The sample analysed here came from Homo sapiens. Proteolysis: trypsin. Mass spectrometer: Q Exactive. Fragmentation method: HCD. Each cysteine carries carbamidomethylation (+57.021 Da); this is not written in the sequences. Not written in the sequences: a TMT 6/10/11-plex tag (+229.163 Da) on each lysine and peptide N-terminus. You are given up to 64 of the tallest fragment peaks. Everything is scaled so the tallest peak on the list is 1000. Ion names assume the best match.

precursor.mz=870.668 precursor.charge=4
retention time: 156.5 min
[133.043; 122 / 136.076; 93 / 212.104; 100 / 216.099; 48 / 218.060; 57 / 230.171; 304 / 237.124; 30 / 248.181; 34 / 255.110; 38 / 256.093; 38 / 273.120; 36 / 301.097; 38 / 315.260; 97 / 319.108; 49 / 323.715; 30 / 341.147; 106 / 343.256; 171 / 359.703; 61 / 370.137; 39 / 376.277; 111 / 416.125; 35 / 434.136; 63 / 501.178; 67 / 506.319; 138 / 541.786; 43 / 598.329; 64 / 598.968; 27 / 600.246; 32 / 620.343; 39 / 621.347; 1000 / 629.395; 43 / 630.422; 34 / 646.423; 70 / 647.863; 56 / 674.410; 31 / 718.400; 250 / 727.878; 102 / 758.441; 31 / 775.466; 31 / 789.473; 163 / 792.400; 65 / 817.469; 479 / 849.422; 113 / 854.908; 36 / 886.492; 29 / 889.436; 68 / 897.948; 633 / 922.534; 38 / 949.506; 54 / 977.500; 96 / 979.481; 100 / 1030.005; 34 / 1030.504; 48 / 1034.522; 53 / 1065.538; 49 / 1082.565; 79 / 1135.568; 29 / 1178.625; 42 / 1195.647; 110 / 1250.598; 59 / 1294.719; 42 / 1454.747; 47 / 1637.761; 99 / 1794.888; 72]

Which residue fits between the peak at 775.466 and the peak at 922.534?
Measured gap 147.068 versus residue mass 147.068: a match to phenylalanine (F).

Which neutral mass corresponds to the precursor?
The neutral mass is 3478.643 Da, from (m/z − 1.00728) × 4.

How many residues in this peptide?
Length: 25 residues.

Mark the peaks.
mz,ion
376.277,y1+ +K
646.423,y3+ +NR
323.715,y3++
775.466,y4+ +E
922.534,y5+ +F
1082.565,y6+ +C
541.786,y6++
1195.647,y7+ +L
598.329,y7++
1294.719,y8+ +V
647.863,y8++
1454.747,y9+ +C
727.878,y9++
792.400,y10++ +E
849.422,y11++ +N
1794.888,y12+ +P
897.948,y12++
598.968,y12+++
979.481,y13++ +Y
1030.005,y14++ +T
343.256,b1+ +I
506.319,b2+ +Y
621.347,b3+ +D
718.400,b4+ +P
817.469,b5+ +V
977.500,b6+ +C
1034.522,b7+ +G
1135.568,b8+ +T
1250.598,b9+ +D
629.395,y3-NH3+
758.441,y4-NH3+
1065.538,y6-NH3+
1178.625,y7-NH3+
889.436,y12-NH3++
315.260,a1+
789.473,a5+
949.506,a6+
212.104,int PN
216.099,int NT
218.060,int CG
255.110,int GNT-H2O
273.120,int GNT
301.097,int CGT-H2O
319.108,int CGT
341.147,int PNE
434.136,int CGTD
501.178,int PNEC
600.246,int PNECV
133.043,C(cam) immonium
136.076,Y immonium
230.171,whole tag
1030.504,y14++ isotope

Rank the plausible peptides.
IYDPVCGTDGNTYPNECVLCFENRK
P(correct): 99%
Other contenders: none